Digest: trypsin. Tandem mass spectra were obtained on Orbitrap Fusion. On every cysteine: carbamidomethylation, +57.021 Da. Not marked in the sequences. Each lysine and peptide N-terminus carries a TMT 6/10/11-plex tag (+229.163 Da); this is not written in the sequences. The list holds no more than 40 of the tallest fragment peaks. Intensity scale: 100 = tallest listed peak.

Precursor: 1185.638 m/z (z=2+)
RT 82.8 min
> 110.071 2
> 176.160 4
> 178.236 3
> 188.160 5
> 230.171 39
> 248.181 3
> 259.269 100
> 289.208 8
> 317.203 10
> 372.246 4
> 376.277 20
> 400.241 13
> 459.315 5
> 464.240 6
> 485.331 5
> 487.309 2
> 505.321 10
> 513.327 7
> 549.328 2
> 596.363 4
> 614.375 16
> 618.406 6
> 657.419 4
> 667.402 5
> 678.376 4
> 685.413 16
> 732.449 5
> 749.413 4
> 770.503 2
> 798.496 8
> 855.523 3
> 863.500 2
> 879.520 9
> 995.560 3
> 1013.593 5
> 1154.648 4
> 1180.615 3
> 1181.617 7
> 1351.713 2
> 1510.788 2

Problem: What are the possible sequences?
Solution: SM[+15.9949]ITALGTGIGEDFNLEK
Match confidence: almost certain
Alternatives: nothing close

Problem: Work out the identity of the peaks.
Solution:
230.171  whole tag
376.277  y_1
685.413  b_5-CH4SO
614.375  b_4-CH4SO
400.241  b_2-CH4SO
317.203  b_1
505.321  y_2
879.520  y_5
798.496  b_6-CH4SO
289.208  a_1
513.327  b_3-CH4SO
618.406  y_3
464.240  b_2
1013.593  b_9-CH4SO
732.449  y_4
749.413  b_5
678.376  b_4
855.523  b_7-CH4SO
1180.615  y_8
549.328  a_3
487.309  y_2-H2O